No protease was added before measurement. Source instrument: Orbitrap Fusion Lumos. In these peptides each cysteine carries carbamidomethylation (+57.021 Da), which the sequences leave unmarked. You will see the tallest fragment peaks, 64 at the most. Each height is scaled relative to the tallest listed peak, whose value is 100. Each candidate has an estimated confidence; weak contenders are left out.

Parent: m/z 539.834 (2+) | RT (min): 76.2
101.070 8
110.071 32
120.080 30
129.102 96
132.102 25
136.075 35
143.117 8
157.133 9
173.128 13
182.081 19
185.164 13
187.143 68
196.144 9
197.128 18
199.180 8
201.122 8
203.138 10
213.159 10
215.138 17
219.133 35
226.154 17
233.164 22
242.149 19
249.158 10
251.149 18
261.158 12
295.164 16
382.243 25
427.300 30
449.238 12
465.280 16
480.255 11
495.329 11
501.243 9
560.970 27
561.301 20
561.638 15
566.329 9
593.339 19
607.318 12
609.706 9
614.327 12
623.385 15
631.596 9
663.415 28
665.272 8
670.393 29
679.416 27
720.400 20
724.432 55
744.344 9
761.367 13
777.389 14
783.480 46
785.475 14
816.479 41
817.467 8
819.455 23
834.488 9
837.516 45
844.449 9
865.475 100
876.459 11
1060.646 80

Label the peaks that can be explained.
  101.07 a1
  110.07 Imm-H
  132.10 y1
  242.15 b2
  382.24 y3
  465.28 b8-H2O²⁺
  480.26 internal TQIH
  495.33 y4
  566.33 b5-H2O
  623.39 y5
  679.42 b6-H2O
  724.43 y6
  834.49 b7
  837.52 y7

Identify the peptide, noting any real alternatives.
- QLLTQIHLL: 0.99

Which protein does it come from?
GON-4-like protein (GON4L, Q3T8J9, Homo sapiens), residues 700 to 708; the same sequence is also encoded elsewhere (other genes: 1).